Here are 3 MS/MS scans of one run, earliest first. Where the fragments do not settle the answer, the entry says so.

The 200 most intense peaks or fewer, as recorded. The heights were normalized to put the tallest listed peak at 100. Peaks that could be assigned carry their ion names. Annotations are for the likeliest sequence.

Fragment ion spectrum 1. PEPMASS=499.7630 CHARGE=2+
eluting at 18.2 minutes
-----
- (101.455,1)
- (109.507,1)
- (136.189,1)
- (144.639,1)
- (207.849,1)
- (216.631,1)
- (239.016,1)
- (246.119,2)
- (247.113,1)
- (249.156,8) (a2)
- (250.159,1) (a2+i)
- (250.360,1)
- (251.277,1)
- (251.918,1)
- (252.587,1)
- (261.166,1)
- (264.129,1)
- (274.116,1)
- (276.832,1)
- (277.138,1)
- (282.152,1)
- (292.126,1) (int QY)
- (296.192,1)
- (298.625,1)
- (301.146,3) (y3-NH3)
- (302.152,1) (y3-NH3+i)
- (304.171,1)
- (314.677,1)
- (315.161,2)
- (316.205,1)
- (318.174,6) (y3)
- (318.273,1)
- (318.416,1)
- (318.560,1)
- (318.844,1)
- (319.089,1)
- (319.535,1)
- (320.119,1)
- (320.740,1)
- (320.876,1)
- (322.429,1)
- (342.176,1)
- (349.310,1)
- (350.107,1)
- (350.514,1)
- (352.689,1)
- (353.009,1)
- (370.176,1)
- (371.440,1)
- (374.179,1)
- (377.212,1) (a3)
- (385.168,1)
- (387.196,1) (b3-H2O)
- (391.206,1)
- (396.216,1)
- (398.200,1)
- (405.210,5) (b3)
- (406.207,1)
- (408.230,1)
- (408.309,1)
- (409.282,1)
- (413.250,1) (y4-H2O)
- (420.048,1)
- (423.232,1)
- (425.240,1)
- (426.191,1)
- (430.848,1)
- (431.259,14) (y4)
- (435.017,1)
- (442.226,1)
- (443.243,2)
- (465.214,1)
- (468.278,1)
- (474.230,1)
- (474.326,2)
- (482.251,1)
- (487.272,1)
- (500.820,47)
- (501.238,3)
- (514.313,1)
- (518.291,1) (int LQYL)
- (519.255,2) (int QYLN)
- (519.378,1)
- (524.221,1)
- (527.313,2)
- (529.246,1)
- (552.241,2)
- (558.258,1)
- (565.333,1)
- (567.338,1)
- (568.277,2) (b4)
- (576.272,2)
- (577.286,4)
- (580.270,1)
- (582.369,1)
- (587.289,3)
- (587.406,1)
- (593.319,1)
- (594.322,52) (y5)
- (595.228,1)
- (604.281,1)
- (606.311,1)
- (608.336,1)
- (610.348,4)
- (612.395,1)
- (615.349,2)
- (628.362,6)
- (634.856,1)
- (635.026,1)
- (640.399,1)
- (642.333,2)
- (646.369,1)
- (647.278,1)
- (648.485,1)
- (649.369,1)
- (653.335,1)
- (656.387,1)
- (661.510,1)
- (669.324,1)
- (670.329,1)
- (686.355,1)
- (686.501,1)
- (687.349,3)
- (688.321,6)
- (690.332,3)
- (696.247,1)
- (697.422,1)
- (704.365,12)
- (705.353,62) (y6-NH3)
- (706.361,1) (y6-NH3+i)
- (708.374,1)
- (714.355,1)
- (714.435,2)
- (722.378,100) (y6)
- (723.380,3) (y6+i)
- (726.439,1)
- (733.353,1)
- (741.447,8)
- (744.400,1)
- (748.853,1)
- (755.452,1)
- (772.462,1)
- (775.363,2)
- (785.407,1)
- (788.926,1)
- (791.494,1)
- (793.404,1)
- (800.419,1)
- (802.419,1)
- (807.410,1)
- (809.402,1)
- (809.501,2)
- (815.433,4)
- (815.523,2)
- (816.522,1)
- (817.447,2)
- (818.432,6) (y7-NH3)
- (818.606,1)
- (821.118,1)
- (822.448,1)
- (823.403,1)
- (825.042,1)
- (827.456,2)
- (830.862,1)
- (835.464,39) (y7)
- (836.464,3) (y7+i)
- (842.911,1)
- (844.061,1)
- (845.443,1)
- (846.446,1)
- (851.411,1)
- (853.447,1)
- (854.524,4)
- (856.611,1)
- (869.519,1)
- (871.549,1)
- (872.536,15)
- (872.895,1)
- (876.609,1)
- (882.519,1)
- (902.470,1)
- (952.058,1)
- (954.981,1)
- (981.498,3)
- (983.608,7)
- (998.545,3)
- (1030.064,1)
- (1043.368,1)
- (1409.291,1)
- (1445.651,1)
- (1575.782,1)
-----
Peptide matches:
* YLQYLNGK - 0.99
Mods: none | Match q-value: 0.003 | Measured neutral mass: 997.511 Da

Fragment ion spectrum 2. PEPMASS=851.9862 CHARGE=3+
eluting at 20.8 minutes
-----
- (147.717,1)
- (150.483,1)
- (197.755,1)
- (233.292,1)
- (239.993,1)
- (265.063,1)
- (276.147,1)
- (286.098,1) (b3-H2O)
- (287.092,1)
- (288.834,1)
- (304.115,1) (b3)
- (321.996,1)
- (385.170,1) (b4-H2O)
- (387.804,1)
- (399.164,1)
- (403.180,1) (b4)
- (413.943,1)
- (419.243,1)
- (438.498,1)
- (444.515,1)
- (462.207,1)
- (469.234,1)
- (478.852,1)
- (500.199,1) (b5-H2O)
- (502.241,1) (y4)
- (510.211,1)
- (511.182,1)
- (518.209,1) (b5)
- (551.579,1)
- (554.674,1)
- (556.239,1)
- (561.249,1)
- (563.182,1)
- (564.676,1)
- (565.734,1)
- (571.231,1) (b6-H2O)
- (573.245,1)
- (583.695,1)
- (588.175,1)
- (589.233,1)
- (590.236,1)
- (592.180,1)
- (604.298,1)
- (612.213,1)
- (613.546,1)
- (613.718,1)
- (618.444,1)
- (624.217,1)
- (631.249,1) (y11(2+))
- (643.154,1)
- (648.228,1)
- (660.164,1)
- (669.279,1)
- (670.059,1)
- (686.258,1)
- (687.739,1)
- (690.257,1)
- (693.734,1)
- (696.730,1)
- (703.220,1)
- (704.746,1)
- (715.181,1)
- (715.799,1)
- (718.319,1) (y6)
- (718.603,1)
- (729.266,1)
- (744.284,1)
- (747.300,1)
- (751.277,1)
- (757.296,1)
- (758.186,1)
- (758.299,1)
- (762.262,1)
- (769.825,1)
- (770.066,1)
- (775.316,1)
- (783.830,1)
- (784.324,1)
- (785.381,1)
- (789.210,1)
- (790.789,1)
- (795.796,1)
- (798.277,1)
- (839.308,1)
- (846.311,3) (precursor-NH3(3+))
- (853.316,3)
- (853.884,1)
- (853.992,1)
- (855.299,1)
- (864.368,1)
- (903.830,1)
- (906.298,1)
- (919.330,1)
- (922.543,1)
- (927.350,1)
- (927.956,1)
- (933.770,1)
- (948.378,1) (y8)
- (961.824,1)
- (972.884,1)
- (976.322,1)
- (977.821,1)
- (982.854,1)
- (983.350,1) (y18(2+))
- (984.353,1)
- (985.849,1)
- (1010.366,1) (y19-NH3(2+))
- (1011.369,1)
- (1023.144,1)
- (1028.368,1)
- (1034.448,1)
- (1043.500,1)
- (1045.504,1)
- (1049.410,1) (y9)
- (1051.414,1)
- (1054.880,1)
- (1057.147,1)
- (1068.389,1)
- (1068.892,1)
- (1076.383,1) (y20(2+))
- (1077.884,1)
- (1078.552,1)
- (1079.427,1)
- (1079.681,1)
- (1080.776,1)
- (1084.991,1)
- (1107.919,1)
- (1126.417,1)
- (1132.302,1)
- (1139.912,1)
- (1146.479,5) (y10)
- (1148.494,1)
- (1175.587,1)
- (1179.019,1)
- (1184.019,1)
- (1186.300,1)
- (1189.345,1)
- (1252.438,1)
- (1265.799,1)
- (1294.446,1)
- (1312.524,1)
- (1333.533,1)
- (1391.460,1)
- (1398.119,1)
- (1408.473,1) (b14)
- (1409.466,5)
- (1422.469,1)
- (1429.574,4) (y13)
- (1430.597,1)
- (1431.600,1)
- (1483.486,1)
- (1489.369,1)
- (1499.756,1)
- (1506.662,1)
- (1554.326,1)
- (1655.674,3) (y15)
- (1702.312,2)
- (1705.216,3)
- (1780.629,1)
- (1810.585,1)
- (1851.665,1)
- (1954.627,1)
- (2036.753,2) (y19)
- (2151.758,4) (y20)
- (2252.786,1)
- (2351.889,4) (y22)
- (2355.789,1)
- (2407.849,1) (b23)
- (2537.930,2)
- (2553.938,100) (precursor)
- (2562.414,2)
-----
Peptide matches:
* SDTVDADAAPEPADPTDDDTPEEK plus an iron(III) ion in place of three protons (+52.911 Da), site not determined - 0.40
Measured neutral mass: 2552.937 Da

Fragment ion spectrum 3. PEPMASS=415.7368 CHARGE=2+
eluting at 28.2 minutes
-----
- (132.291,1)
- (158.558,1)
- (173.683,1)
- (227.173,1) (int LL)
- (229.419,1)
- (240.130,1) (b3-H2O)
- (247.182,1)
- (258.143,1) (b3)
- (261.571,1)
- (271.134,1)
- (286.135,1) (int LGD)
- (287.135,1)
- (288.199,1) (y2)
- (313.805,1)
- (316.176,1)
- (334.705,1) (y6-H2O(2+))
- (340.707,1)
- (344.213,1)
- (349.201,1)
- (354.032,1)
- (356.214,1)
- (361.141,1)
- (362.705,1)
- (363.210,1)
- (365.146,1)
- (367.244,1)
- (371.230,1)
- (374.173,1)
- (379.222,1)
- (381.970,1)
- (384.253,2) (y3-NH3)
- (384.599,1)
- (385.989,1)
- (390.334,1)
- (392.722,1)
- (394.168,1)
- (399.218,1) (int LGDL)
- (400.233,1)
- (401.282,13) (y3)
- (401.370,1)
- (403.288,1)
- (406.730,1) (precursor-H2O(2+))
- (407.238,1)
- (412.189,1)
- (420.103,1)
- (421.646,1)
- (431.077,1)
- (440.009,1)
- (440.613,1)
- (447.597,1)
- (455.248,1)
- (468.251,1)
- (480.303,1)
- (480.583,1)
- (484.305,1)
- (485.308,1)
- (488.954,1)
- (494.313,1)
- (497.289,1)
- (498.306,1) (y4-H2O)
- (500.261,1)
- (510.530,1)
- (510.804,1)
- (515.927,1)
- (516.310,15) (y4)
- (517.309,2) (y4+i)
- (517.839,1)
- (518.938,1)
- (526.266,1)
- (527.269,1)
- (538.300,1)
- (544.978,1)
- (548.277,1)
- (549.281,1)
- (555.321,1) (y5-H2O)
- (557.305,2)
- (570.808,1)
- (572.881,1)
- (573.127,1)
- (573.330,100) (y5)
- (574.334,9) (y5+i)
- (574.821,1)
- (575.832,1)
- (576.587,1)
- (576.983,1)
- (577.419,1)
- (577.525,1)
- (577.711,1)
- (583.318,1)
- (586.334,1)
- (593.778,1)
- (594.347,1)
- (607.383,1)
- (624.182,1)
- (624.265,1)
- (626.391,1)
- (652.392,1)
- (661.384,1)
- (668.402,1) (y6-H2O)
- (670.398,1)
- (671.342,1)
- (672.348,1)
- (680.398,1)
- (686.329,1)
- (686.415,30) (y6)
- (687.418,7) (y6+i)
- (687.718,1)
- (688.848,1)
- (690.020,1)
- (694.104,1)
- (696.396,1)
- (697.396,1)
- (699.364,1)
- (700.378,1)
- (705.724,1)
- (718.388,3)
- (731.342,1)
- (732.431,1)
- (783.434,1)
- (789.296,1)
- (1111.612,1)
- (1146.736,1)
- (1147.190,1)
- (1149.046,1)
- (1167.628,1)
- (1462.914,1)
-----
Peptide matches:
* GSLGDLLR - 0.99
Mods: none | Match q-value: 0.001 | Measured neutral mass: 829.459 Da

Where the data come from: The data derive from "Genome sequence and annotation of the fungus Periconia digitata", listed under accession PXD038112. The sample material stems from Periconia digitata. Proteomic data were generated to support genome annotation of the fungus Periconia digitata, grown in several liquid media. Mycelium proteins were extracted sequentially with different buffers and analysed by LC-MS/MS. Experimental condition: strain: Y3 (CNCM I-4278); material: mycelium. Protein digestion was performed with trypsin. Mass spectrometer: timsTOF Pro.